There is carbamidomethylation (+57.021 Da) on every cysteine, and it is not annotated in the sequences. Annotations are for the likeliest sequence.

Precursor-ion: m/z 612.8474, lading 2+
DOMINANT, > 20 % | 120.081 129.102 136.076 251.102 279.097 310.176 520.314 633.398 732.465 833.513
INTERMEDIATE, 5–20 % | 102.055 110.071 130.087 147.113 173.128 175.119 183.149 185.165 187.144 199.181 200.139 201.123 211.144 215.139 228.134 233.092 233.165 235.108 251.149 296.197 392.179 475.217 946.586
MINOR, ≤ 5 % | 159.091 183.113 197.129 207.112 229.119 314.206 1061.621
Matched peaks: y1 (147.11), y2 (310.18), y4 (520.31), y5 (633.40), y6 (732.47), y7 (833.51), y9 (1061.62), b2 (279.10), b3 (392.18), y1-H2O (129.10), y1-NH3 (130.09), b4-H2O (475.22), a2 (251.10), int(TV-CO) (173.13), int(TV-H2O) (183.11), int(LP-CO) (183.15), int(IT-CO) (187.14), int(IT-H2O) (197.13), int(TV) (201.12), int(LP) (211.14), int(IT) (215.14), int(DI) (229.12), int(ITV-H2O) (296.20), int(ITV) (314.21), Y immonium (136.08)
Candidate sequences:
1) YDITVLPIYK (near certain, 99%)
PTMs: none
Chemical formula: C60H93N11O16
Theoretical neutral mass: 1223.6802 Da
Error: +0.1 ppm
Explained intensity: 74%
Backbone bonds with an ion: 8 of 9
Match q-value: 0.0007
Protein match: Collagen alpha-1(XII) chain (COL12A1, Q99715)
Residues: 1061-1070
Species: Homo sapiens
Measured neutral mass: 1223.680 Da
Peptide ends: one end was not made by the enzyme

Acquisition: Origin (species): Homo sapiens. Digestion enzyme: trypsin. Fragmentation was carried out by HCD, with Q Exactive Plus as the instrument.